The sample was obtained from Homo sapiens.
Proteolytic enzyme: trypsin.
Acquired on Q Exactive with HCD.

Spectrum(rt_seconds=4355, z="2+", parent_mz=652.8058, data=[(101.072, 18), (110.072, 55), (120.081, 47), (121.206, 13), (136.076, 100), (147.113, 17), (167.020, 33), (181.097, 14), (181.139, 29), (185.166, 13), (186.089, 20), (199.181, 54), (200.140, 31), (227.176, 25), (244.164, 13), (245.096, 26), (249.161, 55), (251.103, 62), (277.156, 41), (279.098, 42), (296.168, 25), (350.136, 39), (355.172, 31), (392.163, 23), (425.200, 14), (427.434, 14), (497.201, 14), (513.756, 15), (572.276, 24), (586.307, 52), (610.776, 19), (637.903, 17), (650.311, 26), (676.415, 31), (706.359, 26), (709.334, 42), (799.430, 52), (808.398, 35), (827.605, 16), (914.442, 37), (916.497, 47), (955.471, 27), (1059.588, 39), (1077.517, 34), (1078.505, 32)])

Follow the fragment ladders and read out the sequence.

Taking the precursor at m/z 652.8058 with its charge of 2+, we get a neutral mass of 1303.597 Da.

With water plus a proton (19.018) as the starting point, the y ladder from the C-terminus reads:
y1 181.139: +162.121 = R(+6.02)
y2 296.168: +115.029 = D
y4 572.276: +276.108 = maybe E + F; order not shown
y5 709.334: +137.058 = H
y6 808.398: +99.064 = V
y7 955.471: +147.073 = F
Gap from the last y ion to MH+: 349.13 = maybe W + Y; order not shown

b series, reading in from the N-terminus, initial value a proton (1.007):
b2 279.098: +278.091 = maybe D + Y, or F + M, or M + M(+15.99); order not shown
b3 350.136: +71.038 = A
b4 497.201: +147.065 = F

So far the sequence reads [gap 278.091]AFVH[gap 276.108]DR(+6), with masses in place of the unread parts.

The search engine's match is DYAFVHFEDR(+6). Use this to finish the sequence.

- DY: calculated 278.090, observed 278.091
- FE: calculated 276.111, observed 276.108
The whole peptide comes to 1303.593 Da, against 1303.597 measured.

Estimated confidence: 99%
Labelled peaks:
* 136.076 = Imm-Y
* 251.103 = a2
* 110.072 = Imm-H
* 120.081 = Imm-F
* 709.334 = y5
* 279.098 = b2
* 350.136 = b3
* 808.398 = y6
* 355.172 = y5^2
* 181.139 = y1
* 955.471 = y7
* 296.168 = y2
* 572.276 = y4
* 513.756 = y8^2
* 497.201 = b4